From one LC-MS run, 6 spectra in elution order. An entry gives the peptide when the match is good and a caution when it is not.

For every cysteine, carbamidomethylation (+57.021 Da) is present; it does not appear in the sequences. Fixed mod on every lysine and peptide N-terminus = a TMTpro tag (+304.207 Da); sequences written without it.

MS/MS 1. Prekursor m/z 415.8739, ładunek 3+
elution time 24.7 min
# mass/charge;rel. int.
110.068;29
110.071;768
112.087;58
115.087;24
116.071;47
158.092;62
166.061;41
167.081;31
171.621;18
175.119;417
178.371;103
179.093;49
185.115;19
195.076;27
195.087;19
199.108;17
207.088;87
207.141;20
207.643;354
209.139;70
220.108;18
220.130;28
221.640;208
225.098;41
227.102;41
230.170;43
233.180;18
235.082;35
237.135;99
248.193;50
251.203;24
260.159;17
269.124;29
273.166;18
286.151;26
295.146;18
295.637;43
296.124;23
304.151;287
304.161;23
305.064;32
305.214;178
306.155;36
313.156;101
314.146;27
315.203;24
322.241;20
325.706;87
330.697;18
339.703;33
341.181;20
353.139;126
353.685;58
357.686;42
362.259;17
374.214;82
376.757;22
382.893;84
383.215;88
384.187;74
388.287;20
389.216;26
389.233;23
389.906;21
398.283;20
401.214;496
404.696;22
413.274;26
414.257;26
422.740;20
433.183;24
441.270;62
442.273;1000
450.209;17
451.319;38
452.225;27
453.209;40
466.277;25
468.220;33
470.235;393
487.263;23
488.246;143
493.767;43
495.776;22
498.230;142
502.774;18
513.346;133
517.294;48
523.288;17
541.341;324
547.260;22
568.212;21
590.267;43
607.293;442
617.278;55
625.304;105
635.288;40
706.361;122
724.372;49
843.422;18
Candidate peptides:
1. HVHS[+79.9663]PER - high
Ions assigned:
mz,ion
110.071,immonium H
112.087,immonium R-NH3
158.092,y1-NH3
175.119,y1
199.108,internal PE-CO
209.139,internal VH-CO
221.640,b1^2
227.102,internal PE
237.135,internal VH
286.151,y2-H2O
304.151,y5-H3PO4^2
304.161,y2
305.064,internal HS[+79.9663]
305.214,intact tag
330.697,b3-H2O^2
339.703,b3^2
353.139,y5^2
353.685,y6-H3PO4^2
374.214,b4-H3PO4^2
383.215,prec-H3PO4^3
384.187,y3-NH3
401.214,y3
422.740,b5-H3PO4^2
442.273,b1
470.235,y4-H3PO4
487.263,b6-H3PO4^2
513.346,a2
541.341,b2
568.212,y4
607.293,y5-H3PO4
706.361,y6-H3PO4

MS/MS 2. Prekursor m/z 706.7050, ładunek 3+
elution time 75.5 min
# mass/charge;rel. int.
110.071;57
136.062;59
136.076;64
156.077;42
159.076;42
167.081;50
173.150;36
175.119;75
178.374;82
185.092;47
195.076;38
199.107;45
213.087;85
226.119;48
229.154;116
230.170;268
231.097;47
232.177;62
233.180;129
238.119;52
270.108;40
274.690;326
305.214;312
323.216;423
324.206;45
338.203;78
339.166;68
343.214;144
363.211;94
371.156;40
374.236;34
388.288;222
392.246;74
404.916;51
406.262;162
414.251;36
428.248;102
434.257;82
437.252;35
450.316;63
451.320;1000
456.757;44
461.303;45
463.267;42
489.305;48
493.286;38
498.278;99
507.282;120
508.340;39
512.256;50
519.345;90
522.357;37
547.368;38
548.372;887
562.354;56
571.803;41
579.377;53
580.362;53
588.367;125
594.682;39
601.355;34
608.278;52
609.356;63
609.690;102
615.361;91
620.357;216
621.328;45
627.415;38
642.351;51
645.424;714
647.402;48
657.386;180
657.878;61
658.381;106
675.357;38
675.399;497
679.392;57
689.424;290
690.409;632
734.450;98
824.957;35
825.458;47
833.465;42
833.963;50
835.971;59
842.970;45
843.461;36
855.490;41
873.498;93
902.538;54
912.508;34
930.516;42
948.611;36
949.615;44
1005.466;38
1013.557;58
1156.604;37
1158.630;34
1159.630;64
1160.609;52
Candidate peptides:
1. TLSS[+79.9663]PTGTETNPPK - low
2. TLS[+79.9663]SPTGTETNPPK - low
Ions assigned (first sequence):
mz,ion
274.690,y2^2
305.214,intact tag
323.216,y3^2
406.262,b1
451.320,y1
519.345,b2
548.372,y2
588.367,b3-H2O
627.415,y3-H2O
645.424,y3
675.399,b4-H3PO4
873.498,b6-H3PO4
930.516,b7-H3PO4
1160.609,b9-H3PO4

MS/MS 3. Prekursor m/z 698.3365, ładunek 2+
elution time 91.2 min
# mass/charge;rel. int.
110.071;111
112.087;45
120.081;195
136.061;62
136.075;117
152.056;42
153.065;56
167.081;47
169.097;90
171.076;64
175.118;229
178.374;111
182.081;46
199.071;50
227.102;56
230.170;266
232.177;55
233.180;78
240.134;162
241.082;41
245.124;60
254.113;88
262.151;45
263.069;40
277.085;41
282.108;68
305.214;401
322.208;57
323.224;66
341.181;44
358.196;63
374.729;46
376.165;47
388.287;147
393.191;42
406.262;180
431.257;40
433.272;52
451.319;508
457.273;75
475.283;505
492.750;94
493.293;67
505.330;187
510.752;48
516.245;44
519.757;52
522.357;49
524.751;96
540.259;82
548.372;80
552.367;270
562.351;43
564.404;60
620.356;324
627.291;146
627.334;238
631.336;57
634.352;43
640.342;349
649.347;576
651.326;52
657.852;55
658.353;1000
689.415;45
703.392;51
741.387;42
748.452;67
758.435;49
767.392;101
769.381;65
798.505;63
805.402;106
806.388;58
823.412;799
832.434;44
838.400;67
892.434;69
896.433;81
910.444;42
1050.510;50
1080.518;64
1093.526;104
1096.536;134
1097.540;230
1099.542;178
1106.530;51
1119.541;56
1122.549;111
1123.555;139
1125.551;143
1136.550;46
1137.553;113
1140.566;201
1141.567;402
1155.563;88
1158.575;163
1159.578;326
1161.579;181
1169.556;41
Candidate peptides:
1. TS[+79.9663]PVSFMSR - high
Ions assigned:
mz,ion
112.087,immonium R-NH3
120.081,immonium F
175.118,y1
245.124,y2-NH3
262.151,y2
305.214,intact tag
376.165,y3-NH3
393.191,y3
406.262,b1
475.283,b2-H3PO4
540.259,y4
627.291,y5
649.347,prec-H3PO4^2
741.387,a4
758.435,b5-H3PO4
769.381,b4
805.402,y7-H2O
806.388,y7-NH3
823.412,y7
838.400,b5-H2O
892.434,y8-H3PO4

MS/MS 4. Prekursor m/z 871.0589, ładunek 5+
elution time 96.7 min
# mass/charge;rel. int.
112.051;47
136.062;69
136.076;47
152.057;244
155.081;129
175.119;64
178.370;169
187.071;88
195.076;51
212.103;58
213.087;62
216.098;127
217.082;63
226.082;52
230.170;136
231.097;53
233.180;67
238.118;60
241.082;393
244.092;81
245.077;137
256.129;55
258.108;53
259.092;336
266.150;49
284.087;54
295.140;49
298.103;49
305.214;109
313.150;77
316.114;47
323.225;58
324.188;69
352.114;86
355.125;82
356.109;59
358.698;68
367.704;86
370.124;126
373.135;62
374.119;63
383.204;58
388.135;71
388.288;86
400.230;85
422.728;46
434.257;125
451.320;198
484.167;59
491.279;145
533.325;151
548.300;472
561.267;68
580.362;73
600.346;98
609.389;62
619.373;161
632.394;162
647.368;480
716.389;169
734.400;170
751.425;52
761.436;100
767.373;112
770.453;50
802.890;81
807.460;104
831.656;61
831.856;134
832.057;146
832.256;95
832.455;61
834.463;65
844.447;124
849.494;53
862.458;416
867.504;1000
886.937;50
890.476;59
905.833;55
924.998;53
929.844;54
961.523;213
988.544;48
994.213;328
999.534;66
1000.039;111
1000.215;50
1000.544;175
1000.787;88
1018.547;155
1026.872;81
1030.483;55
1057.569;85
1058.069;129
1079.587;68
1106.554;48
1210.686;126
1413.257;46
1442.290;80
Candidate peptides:
1. GEGVSQVGPGTPPAPES[+79.9663]PRKPISGVQGNDPGISLPQR - medium
2. GEGVSQVGPGT[+79.9663]PPAPESPRKPISGVQGNDPGISLPQR - very low
Ions assigned (first sequence):
mz,ion
175.119,y1
212.103,internal GPG
238.118,internal PGT-H2O
256.129,internal PGT
266.150,internal PPA
305.214,intact tag
313.150,internal GPGT
383.204,y3-NH3
400.230,y3
434.257,y8^2
491.279,b2
548.300,b3
600.346,y5
619.373,a4
647.368,b4
716.389,b5-H2O
734.400,b5
770.453,y7
807.460,y20^3
834.463,a6
844.447,b6-H2O
849.494,y8-H2O
862.458,b6
867.504,y8
961.523,b7
1000.544,b8-H2O
1018.547,b8
1026.872,y26^3
1210.686,y20^2
1442.290,y25-H3PO4^2

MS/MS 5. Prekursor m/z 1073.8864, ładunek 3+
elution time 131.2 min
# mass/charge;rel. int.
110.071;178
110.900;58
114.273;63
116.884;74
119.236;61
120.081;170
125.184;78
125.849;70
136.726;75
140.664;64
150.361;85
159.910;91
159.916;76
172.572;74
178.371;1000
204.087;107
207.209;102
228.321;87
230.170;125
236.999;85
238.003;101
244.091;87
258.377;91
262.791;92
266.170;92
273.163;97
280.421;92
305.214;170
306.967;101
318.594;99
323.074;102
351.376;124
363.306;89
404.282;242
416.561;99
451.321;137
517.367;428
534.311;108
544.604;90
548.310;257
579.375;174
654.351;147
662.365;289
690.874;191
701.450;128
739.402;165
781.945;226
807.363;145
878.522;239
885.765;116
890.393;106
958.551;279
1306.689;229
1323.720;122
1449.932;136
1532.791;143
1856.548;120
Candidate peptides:
1. VIPSQEHLDGPLPEPFS[+79.9663]NGEIQK - high
Ions assigned:
mz,ion
110.071,immonium H
120.081,immonium F
305.214,intact tag
404.282,b1
451.321,y1
517.367,b2
548.310,b7^2
579.375,y2
662.365,b9^2
690.874,b10^2
701.450,b4
739.402,b11^2
878.522,y5
958.551,b6
1306.689,b9-NH3
1323.720,b9

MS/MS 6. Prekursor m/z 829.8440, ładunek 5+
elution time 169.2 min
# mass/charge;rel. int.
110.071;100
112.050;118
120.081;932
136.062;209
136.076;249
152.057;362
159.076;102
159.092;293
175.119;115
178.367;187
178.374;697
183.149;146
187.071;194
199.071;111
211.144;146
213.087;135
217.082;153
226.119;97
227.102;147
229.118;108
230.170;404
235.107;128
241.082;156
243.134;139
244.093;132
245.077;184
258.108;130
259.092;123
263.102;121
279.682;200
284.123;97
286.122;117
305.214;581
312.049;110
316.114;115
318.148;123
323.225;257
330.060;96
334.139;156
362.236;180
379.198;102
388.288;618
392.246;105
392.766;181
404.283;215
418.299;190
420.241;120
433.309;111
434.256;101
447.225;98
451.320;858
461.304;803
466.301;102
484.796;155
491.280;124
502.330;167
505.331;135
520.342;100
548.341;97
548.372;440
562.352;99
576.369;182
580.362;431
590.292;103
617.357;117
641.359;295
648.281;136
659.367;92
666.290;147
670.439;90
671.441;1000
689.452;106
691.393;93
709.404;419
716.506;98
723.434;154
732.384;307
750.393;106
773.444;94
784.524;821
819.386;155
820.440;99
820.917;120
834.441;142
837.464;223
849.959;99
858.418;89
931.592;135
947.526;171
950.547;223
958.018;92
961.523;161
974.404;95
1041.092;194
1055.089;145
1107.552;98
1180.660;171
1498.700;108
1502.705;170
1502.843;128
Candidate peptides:
1. GVPIIFADELDDSKPPPSSS[+79.9663]MPLILQEEK - very low
2. GVPIIFADELDDSKPPPS[+79.9663]SSMPLILQEEK - very low
3. GVPIIFADELDDSKPPPSS[+79.9663]SMPLILQEEK - very low
Ions assigned (first sequence):
mz,ion
120.081,immonium F
305.214,intact tag
316.114,internal ADE
334.139,internal FAD
362.236,b1
379.198,internal PPPS
433.309,a2
447.225,internal IFAD
451.320,y1
461.304,b2
562.352,y2-H2O
580.362,y2
671.441,b4
691.393,y3-H2O
709.404,y3
750.393,internal DDSK
784.524,b5
820.440,y4-NH3
820.917,y11-H2O^2
837.464,y4
931.592,b6
950.547,y5
1055.089,b14^2

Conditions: Species sampled: Mus musculus. Pancreas ground under liquid nitrogen, lysed with SDC, S-trap tryptic digestion, TMTpro 16-plex labelling, Fe-NTA phosphopeptide enrichment, nanoLC Orbitrap Fusion Lumos with FAIMS, DDA hrMS2. Conditions of this sample: material: pancreas tissue; extract: phosphopeptide enrichment (Fe-NTA). Proteins were proteolysed with trypsin. Spectra were recorded on Orbitrap Fusion Lumos using HCD fragmentation.